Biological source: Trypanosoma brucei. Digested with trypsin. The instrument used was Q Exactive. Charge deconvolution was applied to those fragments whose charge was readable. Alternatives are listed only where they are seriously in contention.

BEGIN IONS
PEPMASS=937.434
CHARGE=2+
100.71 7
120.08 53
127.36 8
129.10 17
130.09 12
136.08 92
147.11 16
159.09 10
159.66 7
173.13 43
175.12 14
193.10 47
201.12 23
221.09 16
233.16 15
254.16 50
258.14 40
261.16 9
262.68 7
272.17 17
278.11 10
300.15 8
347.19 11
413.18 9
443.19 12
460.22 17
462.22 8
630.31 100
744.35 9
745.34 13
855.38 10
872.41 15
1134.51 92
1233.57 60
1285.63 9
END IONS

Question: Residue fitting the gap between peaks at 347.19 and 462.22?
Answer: Taking the difference yields 115.03, in agreement with aspartate (D), residue mass 115.03.

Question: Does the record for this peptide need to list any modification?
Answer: Modified: yes (deamidation on N8).

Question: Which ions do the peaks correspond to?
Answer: 147.11 = y1 +K | 347.19 = y3 +AE | 462.22 = y4 +D | 630.31 = y6 +PA | 744.35 = y7 +N | 872.41 = y8 +Q | 1134.51 = y10 +N[+0.9840]F | 1233.57 = y11 +V | 201.12 = b2 +SL | 258.14 = b3 +G | 855.38 = b8 | 129.10 = y1-H2O | 130.09 = y1-NH3 | 460.22 = b5-H2O | 173.13 = a2 | 193.10 = int(GY-CO) | 221.09 = int(GY) | 278.11 = int(GYG) | 120.08 = imm. F | 136.08 = imm. Y

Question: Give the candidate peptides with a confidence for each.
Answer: SLGYGYVN[+0.9840]FQNPADAEK, probable

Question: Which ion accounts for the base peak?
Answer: m/z 630.31 represents y6, namely the last 6 residues (PADAEK), charge 1+.